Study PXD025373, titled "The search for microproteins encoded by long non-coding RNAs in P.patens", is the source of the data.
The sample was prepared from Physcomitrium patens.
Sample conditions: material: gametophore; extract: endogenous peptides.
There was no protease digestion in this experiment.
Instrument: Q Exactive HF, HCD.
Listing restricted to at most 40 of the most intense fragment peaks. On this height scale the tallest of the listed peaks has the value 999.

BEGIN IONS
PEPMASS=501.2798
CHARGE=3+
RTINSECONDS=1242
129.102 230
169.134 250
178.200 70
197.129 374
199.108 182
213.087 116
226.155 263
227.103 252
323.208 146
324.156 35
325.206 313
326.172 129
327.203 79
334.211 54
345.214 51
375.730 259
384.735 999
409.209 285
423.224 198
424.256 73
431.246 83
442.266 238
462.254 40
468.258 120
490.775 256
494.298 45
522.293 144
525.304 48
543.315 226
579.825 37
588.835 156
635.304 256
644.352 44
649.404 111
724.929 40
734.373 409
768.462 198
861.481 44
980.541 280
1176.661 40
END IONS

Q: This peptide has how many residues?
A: It contains 14 residues.

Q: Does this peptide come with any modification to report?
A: The answer is no.

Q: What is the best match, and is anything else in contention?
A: {"VPEPVPDPKTPPKT": "98%"}

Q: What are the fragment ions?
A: 384.735 (y7++) | 734.373 (b7) | 197.129 (b2) | 409.209 (int. PVPD) | 980.541 (y9) | 226.155 (int. PK) | 375.730 (y7-H2O++) | 635.304 (int. PEPVPD) | 490.775 (y9++) | 227.103 (int. PE) | 169.134 (a2) | 442.266 (y4) | 543.315 (y5) | 423.224 (b4) | 768.462 (y7) | 199.108 (int. TP) | 588.835 (y11++) | 323.208 (int. PPK) | 522.293 (b5) | 326.172 (b3) | 468.258 (y13+++) | 213.087 (int. PD) | 649.404 (int. PKTPPK) | 327.203 (y3-H2O) | 424.256 (y4-H2O) | 345.214 (y3) | 525.304 (y5-H2O) | 494.298 (a5) | 644.352 (y12-H2O++) | 1176.661 (y11) | 579.825 (y11-H2O++) | 324.156 (int. PEP)